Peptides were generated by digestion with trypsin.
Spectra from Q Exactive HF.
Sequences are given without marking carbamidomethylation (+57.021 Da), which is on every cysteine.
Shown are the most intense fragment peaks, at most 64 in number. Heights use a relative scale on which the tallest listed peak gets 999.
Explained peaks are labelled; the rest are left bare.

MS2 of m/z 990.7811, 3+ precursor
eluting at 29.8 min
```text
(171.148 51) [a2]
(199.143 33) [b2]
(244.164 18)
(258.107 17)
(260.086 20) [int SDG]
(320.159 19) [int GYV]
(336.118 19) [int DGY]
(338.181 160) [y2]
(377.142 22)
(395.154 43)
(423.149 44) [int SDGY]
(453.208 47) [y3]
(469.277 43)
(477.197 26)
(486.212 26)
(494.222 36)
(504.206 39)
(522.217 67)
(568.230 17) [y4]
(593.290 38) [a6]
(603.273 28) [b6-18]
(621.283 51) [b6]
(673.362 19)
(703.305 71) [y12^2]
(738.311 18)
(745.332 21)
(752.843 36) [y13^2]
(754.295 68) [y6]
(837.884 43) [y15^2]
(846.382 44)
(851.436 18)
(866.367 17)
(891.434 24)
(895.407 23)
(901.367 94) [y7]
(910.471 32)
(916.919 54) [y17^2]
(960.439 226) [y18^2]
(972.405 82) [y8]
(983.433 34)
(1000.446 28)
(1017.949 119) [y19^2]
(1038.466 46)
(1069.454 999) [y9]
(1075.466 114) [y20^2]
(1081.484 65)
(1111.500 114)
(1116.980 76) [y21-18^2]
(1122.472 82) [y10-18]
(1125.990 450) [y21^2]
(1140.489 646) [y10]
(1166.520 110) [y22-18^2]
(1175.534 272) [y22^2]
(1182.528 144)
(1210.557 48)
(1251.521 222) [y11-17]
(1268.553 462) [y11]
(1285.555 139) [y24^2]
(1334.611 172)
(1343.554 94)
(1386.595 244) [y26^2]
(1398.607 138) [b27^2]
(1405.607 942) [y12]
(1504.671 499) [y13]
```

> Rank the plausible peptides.
1. VVSDGYVTDDSGTGIVHQAPAFGEDDYR [near certain]